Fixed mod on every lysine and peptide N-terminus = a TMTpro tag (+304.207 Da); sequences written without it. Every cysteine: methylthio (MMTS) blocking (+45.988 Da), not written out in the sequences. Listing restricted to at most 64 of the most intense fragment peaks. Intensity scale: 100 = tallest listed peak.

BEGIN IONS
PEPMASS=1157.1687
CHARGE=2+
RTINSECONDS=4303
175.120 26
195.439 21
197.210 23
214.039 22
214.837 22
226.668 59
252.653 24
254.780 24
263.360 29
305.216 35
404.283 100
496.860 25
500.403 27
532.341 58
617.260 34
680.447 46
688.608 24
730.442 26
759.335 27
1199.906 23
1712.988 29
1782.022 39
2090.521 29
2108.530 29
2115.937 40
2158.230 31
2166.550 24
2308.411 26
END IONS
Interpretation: VQPTVSLGGFEITPPVVLR
Probability: 90%
Other candidates: none in contention
Molecular formula: C101[13C]7H178N24[15N]2O29
Monoisotopic mass: 2312.3429 Da
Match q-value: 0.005
Protein's organism: Homo sapiens
Measured neutral mass: 2312.323 Da
Cleavage: one end was not made by the enzyme
Order not fixed by the main ion series: P3-T4, V5-T13, P14-L18
Identified fragments: 175.120: y1, 305.216: cleaved tag, 404.283: b1, 532.341: b2, 680.447: y6, 730.442: b4, 1782.022: y17

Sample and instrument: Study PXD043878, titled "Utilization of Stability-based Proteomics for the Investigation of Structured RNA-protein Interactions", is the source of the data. Source organism: Homo sapiens. The sample: strain: LNCaP; material: nuclear lysate. Proteins were cut into peptides with trypsin. The spectra come from Orbitrap Exploris 480, and fragmentation was by HCD.